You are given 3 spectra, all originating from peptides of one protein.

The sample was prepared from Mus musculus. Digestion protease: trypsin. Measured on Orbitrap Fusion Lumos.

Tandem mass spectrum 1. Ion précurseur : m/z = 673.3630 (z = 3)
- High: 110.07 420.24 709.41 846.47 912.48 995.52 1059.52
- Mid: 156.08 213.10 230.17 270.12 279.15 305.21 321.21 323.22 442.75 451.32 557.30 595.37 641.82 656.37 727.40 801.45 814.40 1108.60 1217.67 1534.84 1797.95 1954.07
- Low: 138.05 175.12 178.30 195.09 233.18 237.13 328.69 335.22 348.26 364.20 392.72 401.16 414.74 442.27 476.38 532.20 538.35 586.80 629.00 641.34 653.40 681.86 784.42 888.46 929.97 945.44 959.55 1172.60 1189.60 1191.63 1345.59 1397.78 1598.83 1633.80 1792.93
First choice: (+304.21)-N(+0.98)HVAGQM(+15.99)LHGGGSK(+304.21)
Probability: 99%
Interpreted peaks:
  110.07 Imm-H
  195.09 int(HG)
  237.13 int(HV)
  279.15 b2^2+
  305.21 cleaved tag
  328.69 b3^2+
  364.20 b4^2+
  392.72 b5^2+
  414.74 y6-H2O^2+
  420.24 b1
  451.32 y1
  538.35 y2
  557.30 b2
  586.80 b8^2+
  595.37 y3
  656.37 b3
  681.86 y11^2+
  709.41 y5
  727.40 b4
  784.42 b5
  846.47 y6
  912.48 b6
  959.55 y7
  995.52 b7-CH4SO
  1059.52 b7
  1108.60 b8-CH4SO
  1172.60 b8
  1397.78 y12-CH4SO
  1534.84 y13-CH4SO
  1598.83 y13

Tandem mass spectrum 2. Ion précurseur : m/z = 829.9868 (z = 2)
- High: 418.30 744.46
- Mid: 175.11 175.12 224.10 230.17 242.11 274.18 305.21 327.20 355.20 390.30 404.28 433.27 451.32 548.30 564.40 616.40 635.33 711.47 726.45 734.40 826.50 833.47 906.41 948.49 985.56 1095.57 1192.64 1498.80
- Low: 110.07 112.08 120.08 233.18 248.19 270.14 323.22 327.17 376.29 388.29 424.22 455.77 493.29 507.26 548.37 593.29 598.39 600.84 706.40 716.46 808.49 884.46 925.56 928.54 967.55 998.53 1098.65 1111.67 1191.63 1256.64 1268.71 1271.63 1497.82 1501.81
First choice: (+304.21)-QDSVVN(+0.98)FLK(+304.21)
Probability: 99%
Interpreted peaks:
  120.08 Imm-F
  305.21 cleaved tag
  433.27 b1
  451.32 y1
  548.30 b2
  564.40 y2
  635.33 b3
  706.40 a4
  711.47 y3
  734.40 b4
  808.49 y4-H2O
  826.50 y4
  833.47 b5
  925.56 y5
  948.49 b6
  1095.57 b7
  1111.67 y7

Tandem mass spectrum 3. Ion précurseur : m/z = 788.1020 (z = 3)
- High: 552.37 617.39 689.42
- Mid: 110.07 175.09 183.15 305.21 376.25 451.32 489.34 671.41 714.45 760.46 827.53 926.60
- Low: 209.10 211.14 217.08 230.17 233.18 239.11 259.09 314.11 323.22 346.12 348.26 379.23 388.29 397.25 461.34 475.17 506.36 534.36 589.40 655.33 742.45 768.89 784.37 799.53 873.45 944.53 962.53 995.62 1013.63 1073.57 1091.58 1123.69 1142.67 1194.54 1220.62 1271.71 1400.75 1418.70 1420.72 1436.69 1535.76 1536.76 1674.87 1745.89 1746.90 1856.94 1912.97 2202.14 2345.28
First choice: (+304.21)-ALQPIVSEEEW(+15.99)AHTK(+304.21)
Probability: 90%
Interpreted peaks:
  110.07 Imm-H
  183.15 int(PI-CO)
  209.10 int(AH)
  211.14 int(PI)
  217.08 int(SE)
  239.11 int(HT)
  259.09 int(EE)
  305.21 cleaved tag
  346.12 int(SEE)
  348.26 a1
  376.25 b1
  397.25 int(PIVS)
  451.32 y1
  461.34 a2
  475.17 int(SEEE)
  489.34 b2
  534.36 y2-H2O
  552.37 y2
  589.40 a3
  617.39 b3
  655.33 int(PIVSEE)
  671.41 y3-H2O
  689.42 y3
  714.45 b4
  742.45 y4-H2O
  760.46 y4
  799.53 a5
  827.53 b5
  873.45 y12^2+
  926.60 b6
  944.53 y5-H2O
  962.53 y5
  995.62 b7-H2O
  1013.63 b7
  1073.57 y6-H2O
  1091.58 y6
  1142.67 b8
  1220.62 y7
  1271.71 b9
  1400.75 b10
  1436.69 y9
  1535.76 y10
  1745.89 y12
  1746.90 y12 M+1
  1856.94 y13-NH3

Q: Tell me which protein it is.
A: Carnitine O-acetyltransferase (Crat, P47934).

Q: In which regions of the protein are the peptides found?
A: ALQPIVSEEEWAHTK (53-67), QDSVVNFLK (187-195), NHVAGQMLHGGGSK (302-315).

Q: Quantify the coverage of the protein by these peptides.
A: Covered residues: 38/626 (6%).